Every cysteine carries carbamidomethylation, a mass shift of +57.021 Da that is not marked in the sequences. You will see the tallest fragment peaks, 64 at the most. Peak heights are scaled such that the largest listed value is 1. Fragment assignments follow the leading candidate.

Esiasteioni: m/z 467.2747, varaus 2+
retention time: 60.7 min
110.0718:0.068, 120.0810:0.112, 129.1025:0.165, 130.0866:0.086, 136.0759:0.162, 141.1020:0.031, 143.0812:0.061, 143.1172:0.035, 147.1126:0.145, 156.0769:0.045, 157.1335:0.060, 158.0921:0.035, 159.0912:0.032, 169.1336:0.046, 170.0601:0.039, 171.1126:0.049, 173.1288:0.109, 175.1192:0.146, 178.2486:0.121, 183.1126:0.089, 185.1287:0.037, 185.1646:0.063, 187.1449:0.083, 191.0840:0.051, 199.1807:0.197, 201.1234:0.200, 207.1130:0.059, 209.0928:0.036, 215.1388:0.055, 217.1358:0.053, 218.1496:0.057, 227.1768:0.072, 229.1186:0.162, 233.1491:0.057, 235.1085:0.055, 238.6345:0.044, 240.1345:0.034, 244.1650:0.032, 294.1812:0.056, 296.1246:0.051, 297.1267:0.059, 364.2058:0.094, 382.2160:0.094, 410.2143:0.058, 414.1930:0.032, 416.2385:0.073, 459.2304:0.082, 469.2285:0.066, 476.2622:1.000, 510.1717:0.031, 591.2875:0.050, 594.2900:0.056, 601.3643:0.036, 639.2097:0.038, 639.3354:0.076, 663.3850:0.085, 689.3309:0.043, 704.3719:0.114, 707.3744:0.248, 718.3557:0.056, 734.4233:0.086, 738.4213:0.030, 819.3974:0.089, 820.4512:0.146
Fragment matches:
* 147.1126 = y1
* 294.1812 = y2
* 240.1345 = y4++
* 594.2900 = y5
* 707.3744 = y6
* 820.4512 = y7
* 227.1768 = b2
* 129.1025 = y1-H2O
* 130.0866 = y1-NH3
* 199.1807 = a2
* 120.0810 = Imm-F
Top candidate: ILLDNAFK
Reliability: near certain
Alternatives: nothing close
PTMs: none
Bond coverage: 6 of 7
Cleavage: one end was not made by the enzyme
Residues whose order the peaks leave open: N5-A6

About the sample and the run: The material is from Moorella thermoacetica ATCC 39073. Digest: trypsin. Instrument = Orbitrap Fusion Lumos; fragmentation = HCD.